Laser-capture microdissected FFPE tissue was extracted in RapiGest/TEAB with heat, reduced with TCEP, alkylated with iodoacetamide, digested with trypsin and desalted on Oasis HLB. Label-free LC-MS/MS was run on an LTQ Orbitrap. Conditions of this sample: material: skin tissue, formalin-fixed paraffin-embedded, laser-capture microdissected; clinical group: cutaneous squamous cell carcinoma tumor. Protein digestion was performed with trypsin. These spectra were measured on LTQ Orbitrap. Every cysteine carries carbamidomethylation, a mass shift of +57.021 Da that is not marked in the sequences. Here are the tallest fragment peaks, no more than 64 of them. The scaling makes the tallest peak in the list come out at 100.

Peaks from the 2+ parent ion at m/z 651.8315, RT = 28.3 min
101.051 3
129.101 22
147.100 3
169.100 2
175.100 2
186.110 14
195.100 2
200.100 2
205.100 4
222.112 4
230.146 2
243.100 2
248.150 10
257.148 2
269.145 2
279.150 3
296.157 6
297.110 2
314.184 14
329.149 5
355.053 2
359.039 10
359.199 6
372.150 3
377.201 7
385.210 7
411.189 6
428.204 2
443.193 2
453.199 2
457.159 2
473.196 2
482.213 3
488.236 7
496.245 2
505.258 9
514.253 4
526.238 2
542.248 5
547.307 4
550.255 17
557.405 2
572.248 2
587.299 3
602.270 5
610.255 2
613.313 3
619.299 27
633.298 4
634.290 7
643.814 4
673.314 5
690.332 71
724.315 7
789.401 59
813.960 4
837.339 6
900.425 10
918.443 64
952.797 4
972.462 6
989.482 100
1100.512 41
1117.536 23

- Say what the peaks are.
  m/z 129.101: y1-H2O
m/z 200.100: internal QA
m/z 230.146: y2-H2O
m/z 314.184: b3
m/z 372.150: internal NQE
m/z 377.201: y3
m/z 385.210: b4
m/z 473.196: internal NQET
m/z 488.236: y4-NH3
m/z 496.245: b5-H2O
m/z 505.258: y4
m/z 514.253: b5
m/z 602.270: y5-NH3
m/z 619.299: y5
m/z 673.314: y6-NH3
m/z 690.332: y6
m/z 789.401: y7
m/z 900.425: y8-H2O
m/z 918.443: y8
m/z 972.462: y9-NH3
m/z 989.482: y9
m/z 1100.512: y10-NH3
m/z 1117.536: y10

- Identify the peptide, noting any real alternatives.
    GKQAEVANQETK (near certain, 99%)

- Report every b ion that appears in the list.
  b3, b4 and b5.